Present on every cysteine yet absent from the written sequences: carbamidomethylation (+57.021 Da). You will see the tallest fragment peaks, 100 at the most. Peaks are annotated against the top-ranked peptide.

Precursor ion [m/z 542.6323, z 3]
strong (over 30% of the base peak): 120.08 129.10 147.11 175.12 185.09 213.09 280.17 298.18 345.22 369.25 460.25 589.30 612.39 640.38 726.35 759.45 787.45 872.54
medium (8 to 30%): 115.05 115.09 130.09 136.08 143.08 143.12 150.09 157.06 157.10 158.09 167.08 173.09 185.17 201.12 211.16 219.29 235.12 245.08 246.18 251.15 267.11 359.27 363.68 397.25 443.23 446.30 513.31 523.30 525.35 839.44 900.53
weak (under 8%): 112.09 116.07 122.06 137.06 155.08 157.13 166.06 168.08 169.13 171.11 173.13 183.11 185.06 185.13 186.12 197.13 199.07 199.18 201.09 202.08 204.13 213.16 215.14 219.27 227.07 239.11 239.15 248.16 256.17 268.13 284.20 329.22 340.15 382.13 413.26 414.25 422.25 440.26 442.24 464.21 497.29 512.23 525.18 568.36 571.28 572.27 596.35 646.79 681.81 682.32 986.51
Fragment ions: 112.09 [imm. R-NH3], 120.08 [imm. F], 158.09 [y1-NH3], 175.12 [y1], 239.15 [b2-NH3], 256.17 [b2], 345.22 [y3], 363.68 [y6(2+)], 382.13 [internal HEN[Deamidated]], 422.25 [b4-H2O], 440.26 [b4], 442.24 [y4-H2O], 443.23 [y4-NH3], 460.25 [y4], 497.29 [internal VFIH], 523.30 [b5-H2O], 571.28 [y5-H2O], 572.27 [y5-NH3], 589.30 [y5], 612.39 [a6], 640.38 [b6], 726.35 [y6], 759.45 [a7], 787.45 [b7], 839.44 [y7], 872.54 [a8], 900.53 [b8], 986.51 [y8]
Putative IDs:
- RVPSTVFIHEN[Deamidated]GIR 99%
PTMs: deamidation on N11; Chemical formula: C72H116N22O21; Calculated mass: 1624.8685 Da; Error: +4.0 ppm; Intensity explained: 43%; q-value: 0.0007; Protein: FACT complex subunit SPT16 (SPT16, P32558); Position in protein: 693-706; Organism: Saccharomyces cerevisiae

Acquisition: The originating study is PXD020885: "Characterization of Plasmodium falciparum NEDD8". Sampled organism(s): Saccharomyces cerevisiae. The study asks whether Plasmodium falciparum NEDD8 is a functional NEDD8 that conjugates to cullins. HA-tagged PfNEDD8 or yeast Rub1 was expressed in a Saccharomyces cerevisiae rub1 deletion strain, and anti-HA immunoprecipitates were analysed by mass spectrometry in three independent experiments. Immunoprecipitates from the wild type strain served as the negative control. Sample conditions: strain: BY4741; material: anti-HA immunoprecipitate of cell lysate; genotype: rub1 deletion expressing HA-tagged P. falciparum NEDD8; treatment: anti-HA immunoprecipitation; medium: YPD; extract: in-gel tryptic digest. Digest: trypsin. Setup: Q Exactive HF, HCD.